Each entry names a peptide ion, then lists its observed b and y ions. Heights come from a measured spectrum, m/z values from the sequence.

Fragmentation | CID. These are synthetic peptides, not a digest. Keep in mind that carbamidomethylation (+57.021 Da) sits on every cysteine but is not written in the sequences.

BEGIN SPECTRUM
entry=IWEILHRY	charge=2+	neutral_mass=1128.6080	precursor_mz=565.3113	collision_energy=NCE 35
182.081 = 110 (y1)
294.666 = 20 (y4 2+)
300.171 = 250 (b2)
338.182 = 140 (y2)
351.208 = 20 (y5 2+)
415.730 = 70 (y6 2+)
429.213 = 260 (b3)
474.774 = 1000 (b7 2+)
475.241 = 420 (y3)
508.769 = 420 (y7 2+)
542.297 = 420 (b4)
588.325 = 300 (y4)
655.381 = 50 (b5)
701.409 = 280 (y5)
792.440 = 80 (b6)
830.452 = 530 (y6)
948.541 = 150 (b7)
1016.531 = 30 (y7)
END SPECTRUM

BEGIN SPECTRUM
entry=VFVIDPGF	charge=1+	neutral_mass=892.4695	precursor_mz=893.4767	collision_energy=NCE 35
320.160 = 340 (y3)
346.213 = 160 (b3)
435.187 = 250 (y4)
459.297 = 80 (b4)
548.271 = 90 (y5)
574.324 = 1000 (b5)
647.340 = 70 (y6)
671.376 = 40 (b6)
728.398 = 220 (b7)
END SPECTRUM

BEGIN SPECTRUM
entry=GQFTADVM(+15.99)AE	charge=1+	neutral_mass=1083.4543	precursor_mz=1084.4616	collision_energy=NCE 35
366.133 = 30 (y3)
465.201 = 80 (y4)
505.241 = 10 (b5)
580.228 = 80 (y5)
620.267 = 70 (b6)
651.265 = 80 (y6)
719.336 = 760 (b7)
752.313 = 260 (y7)
866.371 = 720 (b8)
899.382 = 330 (y8)
937.408 = 1000 (b9)
END SPECTRUM

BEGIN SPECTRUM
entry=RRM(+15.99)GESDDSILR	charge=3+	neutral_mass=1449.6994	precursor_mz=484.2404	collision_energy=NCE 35
157.108 = 30 (b2 2+)
175.119 = 242 (y1)
201.147 = 30 (y3 2+)
230.626 = 30 (b3 2+)
288.203 = 106 (y2)
313.210 = 30 (b2)
323.658 = 227 (b5 2+)
367.174 = 45 (b6 2+)
401.287 = 136 (y3)
424.688 = 1000 (b7 2+)
460.245 = 30 (b3)
488.319 = 318 (y4)
517.266 = 30 (b4)
525.717 = 136 (b9 2+)
582.259 = 273 (b10 2+)
603.346 = 727 (y5)
638.801 = 667 (b11 2+)
647.806 = 76 (y11 2+)
718.373 = 91 (y6)
805.405 = 167 (y7)
991.469 = 15 (y9)
END SPECTRUM